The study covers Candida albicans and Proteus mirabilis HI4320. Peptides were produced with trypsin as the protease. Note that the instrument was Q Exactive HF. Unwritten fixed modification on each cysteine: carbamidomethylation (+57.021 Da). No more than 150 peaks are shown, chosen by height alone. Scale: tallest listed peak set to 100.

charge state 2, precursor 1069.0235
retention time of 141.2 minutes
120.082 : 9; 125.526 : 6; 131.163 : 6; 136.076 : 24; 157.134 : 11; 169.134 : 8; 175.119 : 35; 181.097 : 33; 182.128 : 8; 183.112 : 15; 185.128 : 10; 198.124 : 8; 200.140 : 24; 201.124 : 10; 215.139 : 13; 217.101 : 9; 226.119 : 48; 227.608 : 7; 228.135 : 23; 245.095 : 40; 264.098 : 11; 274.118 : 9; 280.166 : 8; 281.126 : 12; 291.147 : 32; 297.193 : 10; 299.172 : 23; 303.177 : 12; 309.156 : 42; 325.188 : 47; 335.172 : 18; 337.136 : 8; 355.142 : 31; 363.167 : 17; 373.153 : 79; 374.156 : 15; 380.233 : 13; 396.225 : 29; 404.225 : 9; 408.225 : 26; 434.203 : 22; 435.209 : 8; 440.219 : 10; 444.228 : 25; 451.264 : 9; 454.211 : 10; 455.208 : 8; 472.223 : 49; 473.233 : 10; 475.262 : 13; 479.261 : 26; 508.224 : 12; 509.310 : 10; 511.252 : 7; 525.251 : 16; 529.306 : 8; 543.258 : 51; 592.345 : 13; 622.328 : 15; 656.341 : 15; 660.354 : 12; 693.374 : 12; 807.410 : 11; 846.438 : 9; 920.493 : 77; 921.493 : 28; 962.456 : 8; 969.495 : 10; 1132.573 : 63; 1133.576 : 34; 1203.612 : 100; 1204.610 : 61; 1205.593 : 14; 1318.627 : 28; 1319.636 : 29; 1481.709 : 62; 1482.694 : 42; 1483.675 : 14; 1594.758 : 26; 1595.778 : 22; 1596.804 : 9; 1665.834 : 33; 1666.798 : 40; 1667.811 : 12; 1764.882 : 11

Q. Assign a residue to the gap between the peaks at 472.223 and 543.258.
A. For a gap of 71.035, the match is alanine (A), with residue mass 71.037.

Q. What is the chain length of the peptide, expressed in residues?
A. It has 20 residues.

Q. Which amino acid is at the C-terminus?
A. It is arginine (R).

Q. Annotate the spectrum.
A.
y1 +R 175.119
y3 +GA 303.177
y4 +T 404.225
y5 +A 475.262
y6 +F 622.328
y7 +A 693.374
y8 +N 807.410
y9 +I 920.493
y11 +PD 1132.573
y12 +A 1203.612
y13 +D 1318.627
y14 +Y 1481.709
y16 +AI 1665.834
y17 +V 1764.882
b2 +M[Oxidation]P 245.095
b3 +Q 373.153
b4 +V 472.223
b5 +A 543.258
b6 +I 656.341
b2-CH4SO 181.097
b3-CH4SO 309.156
b3-H2O 355.142
b4-CH4SO 408.225
b4-H2O 454.211
b5-CH4SO 479.261
b5-H2O 525.251
b6-CH4SO 592.345
a2 217.101
a4 444.228
internal-AI-CO 157.134
internal-AI 185.128
internal-PQ-CO 198.124
internal-QV-CO 200.140
internal-PQ 226.119
internal-QV 228.135
internal-QVA 299.172
internal-PQV 325.188
internal-PQVA 396.225
internal-PQVAI 509.310
internal-PDINA 511.252
F immonium 120.082
Y immonium 136.076
b3 13C 374.156
y9 13C 921.493
y11 13C 1133.576
y12 13C 1204.610
y13 13C 1319.636

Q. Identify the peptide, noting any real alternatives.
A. M[Oxidation]PQVAIYDAPDINAFATGAR (confident)

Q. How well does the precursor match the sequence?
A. The deviation from the calculated m/z of 1069.0228 is +0.7 ppm.

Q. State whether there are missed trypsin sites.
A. Missed sites: 0.

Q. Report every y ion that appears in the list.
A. y1, y3, y4, y5, y6, y7, y8, y9, y11, y12, y13, y14, y16 and y17.